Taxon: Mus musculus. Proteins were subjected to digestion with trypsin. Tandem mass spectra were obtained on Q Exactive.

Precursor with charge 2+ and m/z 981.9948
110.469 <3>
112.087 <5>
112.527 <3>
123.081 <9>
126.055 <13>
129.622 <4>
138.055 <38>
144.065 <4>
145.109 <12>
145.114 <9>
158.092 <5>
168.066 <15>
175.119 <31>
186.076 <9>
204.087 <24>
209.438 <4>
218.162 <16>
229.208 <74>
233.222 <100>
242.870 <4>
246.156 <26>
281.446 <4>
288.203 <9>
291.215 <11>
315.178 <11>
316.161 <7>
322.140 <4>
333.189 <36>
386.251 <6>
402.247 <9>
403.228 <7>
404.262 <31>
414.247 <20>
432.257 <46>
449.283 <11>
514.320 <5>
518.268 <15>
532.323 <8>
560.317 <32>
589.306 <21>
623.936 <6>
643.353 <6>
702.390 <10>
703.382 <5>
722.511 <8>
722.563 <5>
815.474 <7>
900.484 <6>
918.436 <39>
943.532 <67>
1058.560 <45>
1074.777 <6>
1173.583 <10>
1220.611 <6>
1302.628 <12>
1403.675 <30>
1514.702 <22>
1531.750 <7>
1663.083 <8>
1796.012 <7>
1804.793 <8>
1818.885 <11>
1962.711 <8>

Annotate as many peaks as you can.
immonium R-NH3 (112.09); tag ion (145.11); y1-NH3 (158.09); y1 (175.12); a1 (218.16); b1 (246.16); b2-H2O (315.18); y3-NH3 (316.16); b2 (333.19); a3 (404.26); b3-H2O (414.25); b3 (432.26); y5 (518.27); a4 (532.32); b4 (560.32); y6 (589.31); b5-H2O (643.35); y7 (702.39); y8 (815.47); y9 (943.53); y10 (1058.56); y11 (1173.58); y12 (1302.63); y13 (1403.68); y14-NH3 (1514.70)

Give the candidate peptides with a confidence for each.
(itraq4)-TSVQTEDDQLIAGQSAR
Conf.: secure
Other possibilities: none close

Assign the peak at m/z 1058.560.
For m/z 1058.560, the assignment is y10: the last 10 residues (DQLIAGQSAR), charge 1+.